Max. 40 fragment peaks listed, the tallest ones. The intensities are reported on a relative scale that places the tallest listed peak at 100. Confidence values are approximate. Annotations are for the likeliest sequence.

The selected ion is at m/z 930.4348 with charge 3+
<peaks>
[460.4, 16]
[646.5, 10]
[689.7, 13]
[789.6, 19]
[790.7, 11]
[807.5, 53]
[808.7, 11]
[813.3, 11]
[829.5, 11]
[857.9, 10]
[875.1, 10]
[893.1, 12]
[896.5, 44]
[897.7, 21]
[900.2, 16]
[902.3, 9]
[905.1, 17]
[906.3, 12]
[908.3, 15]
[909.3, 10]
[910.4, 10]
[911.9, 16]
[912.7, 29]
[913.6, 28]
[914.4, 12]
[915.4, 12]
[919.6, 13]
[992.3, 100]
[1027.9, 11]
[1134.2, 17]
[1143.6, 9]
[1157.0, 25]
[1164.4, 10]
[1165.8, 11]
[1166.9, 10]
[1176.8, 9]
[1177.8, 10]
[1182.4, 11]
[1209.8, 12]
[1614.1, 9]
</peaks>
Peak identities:
ion	m/z
y4+	460.4
y7+	689.7
y11+	1176.8
y12++	646.5
y14++	813.3
y16++	915.4
y18++	992.3
b15+	1614.1
b8-H2O+	789.6
b22-H2O++	1157.0
b8+ or b15++	807.5
b12+ or b22++	1165.8
b8-H2O+ iso1	790.7
Best hit: LTGTDVGYPGGFWFDPFGWGTASPEK (0.90)
Chemical formula: C133H177N29O38
Calculated mass: 2788.2809 Da
Matched intensity: 43%
Bond coverage: 7 of 25
Observed mass: 2788.283 Da
Residues the ladder does not order: L1-Y8, P9-G10, G11-F12, W13-F14, P16-W19, G20-A22, S23-K26

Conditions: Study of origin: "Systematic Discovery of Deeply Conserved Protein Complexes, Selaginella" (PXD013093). Sample: Selaginella moellendorffii. Experimental condition: run type: fraction series; material: green tissue; extract: native protein extract, size exclusion chromatography; fraction: SEC fraction 06. Protease: trypsin. The spectra were recorded on Orbitrap Fusion Lumos. Expect fragment mass errors of up to 0.5 m/z.